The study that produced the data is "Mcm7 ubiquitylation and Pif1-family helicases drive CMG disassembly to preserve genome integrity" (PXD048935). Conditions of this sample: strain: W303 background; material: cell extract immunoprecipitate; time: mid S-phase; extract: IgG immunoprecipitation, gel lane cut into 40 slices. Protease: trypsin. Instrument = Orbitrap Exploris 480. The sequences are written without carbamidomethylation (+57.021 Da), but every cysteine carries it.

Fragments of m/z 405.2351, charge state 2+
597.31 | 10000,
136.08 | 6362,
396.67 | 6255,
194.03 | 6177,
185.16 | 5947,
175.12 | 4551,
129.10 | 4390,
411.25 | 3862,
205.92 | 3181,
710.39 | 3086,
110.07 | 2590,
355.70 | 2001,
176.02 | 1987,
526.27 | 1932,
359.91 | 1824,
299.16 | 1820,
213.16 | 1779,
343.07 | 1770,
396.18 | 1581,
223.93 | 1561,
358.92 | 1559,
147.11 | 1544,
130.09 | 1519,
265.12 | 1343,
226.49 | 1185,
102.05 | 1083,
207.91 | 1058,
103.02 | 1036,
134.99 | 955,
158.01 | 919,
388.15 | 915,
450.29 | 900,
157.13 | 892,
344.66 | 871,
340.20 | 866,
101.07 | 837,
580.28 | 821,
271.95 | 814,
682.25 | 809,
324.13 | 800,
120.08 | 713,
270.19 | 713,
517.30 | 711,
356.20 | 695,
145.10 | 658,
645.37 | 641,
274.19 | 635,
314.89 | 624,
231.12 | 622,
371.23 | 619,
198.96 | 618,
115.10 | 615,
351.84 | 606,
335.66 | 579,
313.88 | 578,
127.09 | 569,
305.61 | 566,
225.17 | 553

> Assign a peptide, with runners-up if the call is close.
VLADHVR (confidence 99%)

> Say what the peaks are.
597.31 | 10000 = y5,
136.08 | 6362 = unassigned,
396.67 | 6255 = unassigned,
194.03 | 6177 = unassigned,
185.16 | 5947 = a2,
175.12 | 4551 = y1,
129.10 | 4390 = unassigned,
411.25 | 3862 = y3,
205.92 | 3181 = unassigned,
710.39 | 3086 = y6,
110.07 | 2590 = immonium H,
355.70 | 2001 = y6++,
176.02 | 1987 = unassigned,
526.27 | 1932 = y4,
359.91 | 1824 = unassigned,
299.16 | 1820 = y5++,
213.16 | 1779 = b2,
343.07 | 1770 = unassigned,
396.18 | 1581 = unassigned,
223.93 | 1561 = unassigned,
358.92 | 1559 = unassigned,
147.11 | 1544 = unassigned,
130.09 | 1519 = unassigned,
265.12 | 1343 = unassigned,
226.49 | 1185 = unassigned,
102.05 | 1083 = unassigned,
207.91 | 1058 = unassigned,
103.02 | 1036 = unassigned,
134.99 | 955 = unassigned,
158.01 | 919 = unassigned,
388.15 | 915 = unassigned,
450.29 | 900 = unassigned,
157.13 | 892 = unassigned,
344.66 | 871 = unassigned,
340.20 | 866 = unassigned,
101.07 | 837 = unassigned,
580.28 | 821 = y5-NH3,
271.95 | 814 = unassigned,
682.25 | 809 = unassigned,
324.13 | 800 = ADH internal,
120.08 | 713 = unassigned,
270.19 | 713 = unassigned,
517.30 | 711 = unassigned,
356.20 | 695 = unassigned,
145.10 | 658 = unassigned,
645.37 | 641 = unassigned,
274.19 | 635 = y2,
314.89 | 624 = unassigned,
231.12 | 622 = unassigned,
371.23 | 619 = unassigned,
198.96 | 618 = unassigned,
115.10 | 615 = unassigned,
351.84 | 606 = unassigned,
335.66 | 579 = unassigned,
313.88 | 578 = unassigned,
127.09 | 569 = unassigned,
305.61 | 566 = unassigned,
225.17 | 553 = unassigned

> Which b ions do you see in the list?
b2.

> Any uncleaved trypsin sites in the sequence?
No missed sites.